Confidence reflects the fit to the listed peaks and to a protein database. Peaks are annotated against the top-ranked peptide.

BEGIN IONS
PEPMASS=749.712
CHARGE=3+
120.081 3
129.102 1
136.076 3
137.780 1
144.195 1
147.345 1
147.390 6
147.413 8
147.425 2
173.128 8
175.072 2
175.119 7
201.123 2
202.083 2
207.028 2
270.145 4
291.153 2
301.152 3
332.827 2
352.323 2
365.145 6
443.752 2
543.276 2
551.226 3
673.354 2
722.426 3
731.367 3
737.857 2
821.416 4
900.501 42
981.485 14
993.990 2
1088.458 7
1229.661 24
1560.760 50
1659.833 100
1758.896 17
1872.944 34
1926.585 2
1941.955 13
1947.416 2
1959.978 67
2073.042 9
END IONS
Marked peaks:
* 175.119 = y1 +R
* 900.501 = y8
* 1229.661 = y11 +TLD
* 1560.760 = y14 +SED
* 1659.833 = y15 +V
* 1758.896 = y16 +V
* 1872.944 = y17 +N
* 1959.978 = y18 +S
* 175.072 = b2 +SS
* 821.416 = y15-H2O++
* 1941.955 = y18-H2O
* 270.145 = b3-H2O
* 173.128 = internal-SI-CO
* 201.123 = internal-SI
* 202.083 = internal-SN
* 301.152 = internal-SNV
Proposed sequence: SSISNVVSEDTLDGTNLPSRR (0.90)
Modified residues: none | Calculated monoisotopic mass: 2246.1139 Da | Explained intensity: 80% | Cleavages seen: 9 of 20 | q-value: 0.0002 | Protein's organism: Trichoplusia ni

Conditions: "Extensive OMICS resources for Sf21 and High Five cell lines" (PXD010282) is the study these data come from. The study covers Spodoptera frugiperda and Trichoplusia ni. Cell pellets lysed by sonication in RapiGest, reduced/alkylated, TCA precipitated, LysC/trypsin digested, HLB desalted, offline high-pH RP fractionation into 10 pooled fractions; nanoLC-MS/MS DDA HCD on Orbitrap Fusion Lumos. Proteolysis was carried out with trypsin. Charge deconvolution was applied to those fragments whose charge was readable.